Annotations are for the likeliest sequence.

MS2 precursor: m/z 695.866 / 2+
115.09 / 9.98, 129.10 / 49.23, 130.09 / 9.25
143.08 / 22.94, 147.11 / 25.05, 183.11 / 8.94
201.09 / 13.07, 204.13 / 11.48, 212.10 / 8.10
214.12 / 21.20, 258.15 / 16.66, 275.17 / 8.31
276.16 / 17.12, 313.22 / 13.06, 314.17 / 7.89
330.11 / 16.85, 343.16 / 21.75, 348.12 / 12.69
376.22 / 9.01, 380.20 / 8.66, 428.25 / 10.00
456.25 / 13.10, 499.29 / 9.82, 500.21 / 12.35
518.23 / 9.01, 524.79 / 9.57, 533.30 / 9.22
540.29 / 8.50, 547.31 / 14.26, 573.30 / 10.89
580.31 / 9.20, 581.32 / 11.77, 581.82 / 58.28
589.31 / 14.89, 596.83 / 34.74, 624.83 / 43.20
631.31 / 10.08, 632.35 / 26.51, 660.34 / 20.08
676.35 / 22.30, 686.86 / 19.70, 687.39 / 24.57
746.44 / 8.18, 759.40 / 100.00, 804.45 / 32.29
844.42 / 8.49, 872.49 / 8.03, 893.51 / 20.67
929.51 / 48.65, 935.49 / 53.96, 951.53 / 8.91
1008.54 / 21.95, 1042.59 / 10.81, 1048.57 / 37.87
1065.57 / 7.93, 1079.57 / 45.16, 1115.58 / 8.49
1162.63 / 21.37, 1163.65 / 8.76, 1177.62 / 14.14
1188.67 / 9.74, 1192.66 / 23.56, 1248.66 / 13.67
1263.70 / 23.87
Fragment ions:
147.11	y1 +K
276.16	y2 +E
547.31	y5 +TGI
676.35	y6 +E
804.45	y7 +K
935.49	y8 +M
1048.57	y9 +L
524.79	y9^2+
1177.62	y10 +E
589.31	y10^2+
1248.66	y11 +A
624.83	y11^2+
660.34	y12^2+ +A
143.08	b2 +AA
214.12	b3 +A
343.16	b4 +E
456.25	b5 +L
844.42	b8 +MKE
1115.58	b11 +TGI
129.10	y1-H2O
130.09	y1-NH3
258.15	y2-H2O
428.25	y4-H2O
580.31	y10-H2O^2+
115.09	a2
686.86	p-H2O^2+
314.17	internal-AEL
Suggested sequence: AAAELMKETGIEK
Confidence: 99%
Formula: C59H103N15O21S
Monoisotopic mass: 1389.7174 Da
Cleavages seen: 10 of 12
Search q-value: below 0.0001
Protein match: Acetyl-CoA decarbonylase/synthase complex subunit gamma (cdh, Q6LYL1)
Protein positions: 399-411
Protein's organism: Methanococcus maripaludis
Stretches of unproven order: T9-I11
Another precursor seems to contribute: KAIADFKELTAGK [z=2] - y2 204.13, y3 275.17, b3 313.22, y4 376.22, b5 499.29, y7 746.44, y8 893.51, y9 1008.54, y10 1079.57, b11 1188.67, y11 1192.66, y12 1263.70

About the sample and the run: The study covers Nitratidesulfovibrio vulgaris str. Hildenborough and Methanococcus maripaludis S2. Conditions of this sample: treatment: monoculture; material: whole cells; medium: CCMA medium, anaerobic, 37 °C; time: stationary phase. Proteins were subjected to digestion with trypsin. The instrument was Orbitrap Exploris 480, and the fragmentation method was HCD.